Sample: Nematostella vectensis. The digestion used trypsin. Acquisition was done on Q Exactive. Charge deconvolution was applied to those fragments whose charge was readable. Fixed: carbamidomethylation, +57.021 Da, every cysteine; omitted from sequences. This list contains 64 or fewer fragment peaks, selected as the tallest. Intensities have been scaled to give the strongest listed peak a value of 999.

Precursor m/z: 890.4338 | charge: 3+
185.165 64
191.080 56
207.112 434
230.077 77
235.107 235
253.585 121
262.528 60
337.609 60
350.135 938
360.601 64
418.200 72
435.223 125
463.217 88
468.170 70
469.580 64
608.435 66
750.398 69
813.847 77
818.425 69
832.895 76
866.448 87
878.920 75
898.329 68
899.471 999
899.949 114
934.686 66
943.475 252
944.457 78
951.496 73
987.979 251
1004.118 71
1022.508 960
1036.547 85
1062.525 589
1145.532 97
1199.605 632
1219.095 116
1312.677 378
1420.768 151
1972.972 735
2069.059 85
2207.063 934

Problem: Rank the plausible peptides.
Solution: YADLYASSCVNLLHYPFGYLFR (prob. 99%)

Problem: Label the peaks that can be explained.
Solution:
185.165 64 ?
191.080 56 ?
207.112 434 a2
230.077 77 ?
235.107 235 b2
253.585 121 ?
262.528 60 ?
337.609 60 ?
350.135 938 b3
360.601 64 ?
418.200 72 ?
435.223 125 a4
463.217 88 b4
468.170 70 ?
469.580 64 ?
608.435 66 ?
750.398 69 ?
813.847 77 ?
818.425 69 ?
832.895 76 ?
866.448 87 ?
878.920 75 ?
898.329 68 ?
899.471 999 y7
899.949 114 y14++
934.686 66 ?
943.475 252 y15++
944.457 78 ?
951.496 73 ?
987.979 251 ?
1004.118 71 ?
1022.508 960 y17++
1036.547 85 ?
1062.525 589 y8
1145.532 97 ?
1199.605 632 y9
1219.095 116 ?
1312.677 378 y10
1420.768 151 ?
1972.972 735 y16
2069.059 85 ?
2207.063 934 y18